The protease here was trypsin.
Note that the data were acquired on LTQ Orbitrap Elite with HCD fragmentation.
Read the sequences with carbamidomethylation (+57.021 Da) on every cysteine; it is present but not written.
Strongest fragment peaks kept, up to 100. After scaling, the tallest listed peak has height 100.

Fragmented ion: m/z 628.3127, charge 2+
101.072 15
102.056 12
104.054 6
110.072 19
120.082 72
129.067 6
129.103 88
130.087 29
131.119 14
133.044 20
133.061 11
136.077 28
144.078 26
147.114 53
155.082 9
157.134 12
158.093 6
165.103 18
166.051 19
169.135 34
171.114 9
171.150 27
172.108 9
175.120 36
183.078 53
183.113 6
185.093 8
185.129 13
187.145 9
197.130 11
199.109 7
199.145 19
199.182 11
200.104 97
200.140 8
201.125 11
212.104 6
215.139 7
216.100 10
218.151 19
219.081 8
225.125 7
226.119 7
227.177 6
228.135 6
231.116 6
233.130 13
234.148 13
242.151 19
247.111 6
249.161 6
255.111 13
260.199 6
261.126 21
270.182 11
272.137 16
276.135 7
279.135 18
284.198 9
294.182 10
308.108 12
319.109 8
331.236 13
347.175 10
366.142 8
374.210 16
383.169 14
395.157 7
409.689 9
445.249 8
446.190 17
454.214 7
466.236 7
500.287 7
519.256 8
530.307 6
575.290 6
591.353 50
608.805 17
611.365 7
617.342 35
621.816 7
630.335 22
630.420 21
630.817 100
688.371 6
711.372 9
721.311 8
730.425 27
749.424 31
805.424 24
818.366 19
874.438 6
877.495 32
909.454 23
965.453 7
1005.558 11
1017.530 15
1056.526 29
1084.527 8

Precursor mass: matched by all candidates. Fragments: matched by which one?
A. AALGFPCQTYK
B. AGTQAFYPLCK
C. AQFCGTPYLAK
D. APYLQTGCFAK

Answer: C (AQFCGTPYLAK). Count of matched b and y ions: 1 for A, 2 for B, 9 for C and 3 for D.

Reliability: confident
Marked peaks:
ion	m/z
imm. Q	101.072
imm. F	120.082
y1-H2O	129.103
y1-NH3	130.087
imm. C(cam)	133.044
imm. Y	136.077
y1	147.114
a2	172.108
b2-NH3	183.078
b2	200.104
y2-H2O	200.140
y2-NH3	201.125
y2	218.151
internal CGT	319.109
y3	331.236
b3	347.175
internal PYL	374.210
internal PYLA	445.249
y5	591.353
y7	749.424
y8	909.454
y9	1056.526